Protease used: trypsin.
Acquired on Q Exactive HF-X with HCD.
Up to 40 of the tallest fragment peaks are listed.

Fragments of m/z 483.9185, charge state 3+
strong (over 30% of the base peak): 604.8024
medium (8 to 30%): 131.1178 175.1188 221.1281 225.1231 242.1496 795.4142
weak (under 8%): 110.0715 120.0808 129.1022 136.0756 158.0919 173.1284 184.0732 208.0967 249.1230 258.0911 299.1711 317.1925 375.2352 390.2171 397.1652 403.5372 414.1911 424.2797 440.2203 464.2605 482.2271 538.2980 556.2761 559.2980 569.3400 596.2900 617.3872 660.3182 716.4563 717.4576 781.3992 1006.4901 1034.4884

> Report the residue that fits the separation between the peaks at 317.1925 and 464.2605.
The separation is 147.0680, consistent with phenylalanine (F) at residue mass 147.0684.

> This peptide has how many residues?
The peptide is 12 residues long.

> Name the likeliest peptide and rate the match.
#1 LQPC[Carbamidomethyl]RPSFFAAR	very high

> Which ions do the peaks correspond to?
120.0808 imm(F) | 158.0919 y1-NH3 | 175.1188 y1 | 225.1231 b2-NH3 | 242.1496 b2 | 258.0911 int. PC[Carbamidomethyl] | 317.1925 y3 | 403.5372 y10^3 | 414.1911 int. PC[Carbamidomethyl]R | 464.2605 y4 | 556.2761 y9^2 | 596.2900 y10-NH3^2 | 604.8024 y10^2 | 660.3182 y11-NH3^2 | 795.4142 y7